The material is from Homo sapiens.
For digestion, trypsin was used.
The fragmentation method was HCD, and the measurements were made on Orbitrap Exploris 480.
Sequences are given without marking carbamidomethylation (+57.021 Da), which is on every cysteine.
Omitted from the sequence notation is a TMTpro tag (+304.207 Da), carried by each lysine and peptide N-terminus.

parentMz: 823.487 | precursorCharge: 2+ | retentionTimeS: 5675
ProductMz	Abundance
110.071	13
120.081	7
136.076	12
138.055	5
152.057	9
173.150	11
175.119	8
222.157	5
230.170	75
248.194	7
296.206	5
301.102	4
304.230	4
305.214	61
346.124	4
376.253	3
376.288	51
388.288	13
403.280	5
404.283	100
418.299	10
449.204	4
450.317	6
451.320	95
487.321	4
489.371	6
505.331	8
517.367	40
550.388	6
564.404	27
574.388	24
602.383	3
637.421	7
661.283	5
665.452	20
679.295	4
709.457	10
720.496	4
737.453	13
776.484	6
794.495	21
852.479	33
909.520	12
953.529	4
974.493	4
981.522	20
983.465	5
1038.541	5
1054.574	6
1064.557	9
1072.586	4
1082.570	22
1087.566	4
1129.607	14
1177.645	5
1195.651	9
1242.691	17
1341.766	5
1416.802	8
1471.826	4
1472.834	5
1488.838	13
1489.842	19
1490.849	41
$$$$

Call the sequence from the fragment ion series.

Precursor (2+) at m/z 823.487: neutral mass 1644.959 Da.

y series | from C-terminus | start H2O + H+ (19.018):
y1 451.320: +432.302 = K(+304.21)
y2 564.404: +113.084 = L/I
y3 665.452: +101.048 = T
y4 794.495: +129.043 = E
y5 909.520: +115.025 = D
y6 1072.586: +163.066 = Y
y7 1129.607: +57.021 = G
y8 1242.691: +113.084 = L/I
Intact peptide (MH+) less the final y ion: 403.28 = V with the terminal +304.21

b series from the N-terminal end, starting value H+ (1.007):
b1 404.283: +403.276 = V with the terminal +304.21
b2 517.367: +113.084 = L/I
b3 574.388: +57.021 = G
b4 737.453: +163.065 = Y
b5 852.479: +115.026 = D
b6 981.522: +129.043 = E
b7 1082.570: +101.048 = T
b8 1195.651: +113.081 = L/I
Remainder from the last b ion to MH+ minus water: 432.31 = K(+304.21)

The peptide in the match is VLGYDETIK, at 1644.958 Da by calculation. The steps do not tell L from I, so the letters chosen there are not shown by the ladders.

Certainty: 99%
Interpreted peaks: 136.076 [immonium Y]; 305.214 [cleaved tag]; 346.124 [internal DET]; 376.288 [a1]; 404.283 [b1]; 449.204 [internal LGYD]; 451.320 [y1]; 489.371 [a2]; 517.367 [b2]; 564.404 [y2]; 574.388 [b3]; 665.452 [y3]; 709.457 [a4]; 737.453 [b4]; 776.484 [y4-H2O]; 794.495 [y4]; 852.479 [b5]; 909.520 [y5]; 953.529 [a6]; 981.522 [b6]; 1054.574 [y6-H2O]; 1064.557 [b7-H2O]; 1072.586 [y6]; 1082.570 [b7]; 1129.607 [y7]; 1177.645 [b8-H2O]; 1195.651 [b8]; 1242.691 [y8]